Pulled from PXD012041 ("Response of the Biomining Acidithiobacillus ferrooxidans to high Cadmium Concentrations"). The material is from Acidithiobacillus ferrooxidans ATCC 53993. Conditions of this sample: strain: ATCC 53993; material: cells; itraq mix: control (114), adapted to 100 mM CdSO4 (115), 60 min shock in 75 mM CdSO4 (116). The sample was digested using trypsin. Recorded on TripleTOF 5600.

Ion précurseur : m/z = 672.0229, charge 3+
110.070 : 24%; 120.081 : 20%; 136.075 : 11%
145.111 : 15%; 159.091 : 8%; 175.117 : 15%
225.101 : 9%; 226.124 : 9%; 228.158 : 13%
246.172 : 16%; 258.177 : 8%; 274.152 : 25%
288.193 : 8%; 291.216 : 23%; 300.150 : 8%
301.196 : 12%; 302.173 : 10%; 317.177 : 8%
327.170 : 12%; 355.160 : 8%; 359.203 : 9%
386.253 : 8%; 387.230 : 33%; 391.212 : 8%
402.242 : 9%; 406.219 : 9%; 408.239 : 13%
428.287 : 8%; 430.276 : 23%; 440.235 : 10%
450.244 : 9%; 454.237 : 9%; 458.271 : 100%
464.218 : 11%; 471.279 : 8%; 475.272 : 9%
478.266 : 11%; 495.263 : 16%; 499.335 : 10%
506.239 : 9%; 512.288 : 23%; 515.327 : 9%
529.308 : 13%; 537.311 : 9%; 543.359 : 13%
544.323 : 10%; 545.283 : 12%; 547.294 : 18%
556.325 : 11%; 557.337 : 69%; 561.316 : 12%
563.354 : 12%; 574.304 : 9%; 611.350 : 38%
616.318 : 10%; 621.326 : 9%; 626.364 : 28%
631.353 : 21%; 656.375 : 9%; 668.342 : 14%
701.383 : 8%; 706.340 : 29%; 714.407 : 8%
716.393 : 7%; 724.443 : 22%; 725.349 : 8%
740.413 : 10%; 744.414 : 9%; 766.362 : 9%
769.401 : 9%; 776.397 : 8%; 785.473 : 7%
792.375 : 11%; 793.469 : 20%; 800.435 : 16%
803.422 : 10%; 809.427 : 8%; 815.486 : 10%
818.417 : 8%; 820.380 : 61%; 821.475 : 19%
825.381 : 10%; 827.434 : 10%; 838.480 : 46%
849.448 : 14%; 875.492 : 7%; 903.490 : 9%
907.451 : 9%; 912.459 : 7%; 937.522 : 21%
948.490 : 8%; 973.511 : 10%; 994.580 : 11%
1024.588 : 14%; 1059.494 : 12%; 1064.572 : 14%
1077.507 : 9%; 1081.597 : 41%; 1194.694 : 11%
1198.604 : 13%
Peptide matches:
1) (itraq4)-EIAVC(mmts)NLGSVNLVSHLR | 99%
Elemental formula: C83[13C]3H148N25[15N]O25S2; Calculated monoisotopic mass: 2013.0621 Da; Precursor mass error: -7.6 ppm; Intensity explained: 44%; Bond coverage: 14 of 16; Residues the ladder does not order: S14-L16
Fragment assignments:
458.271	b3
557.337	b4
820.380	b6
838.480	y7
1081.597	y10
611.350	y5
387.230	b2
706.340	b5
274.152	b1
110.070	imm(H)
430.276	a3
512.288	y4
724.443	y6
821.475	y7-NH3
495.263	y4-NH3
175.117	y1
1024.588	y9
1064.572	y10-NH3
408.239	y3-NH3
1059.494	b9-H2O
1194.694	y11
1077.507	b9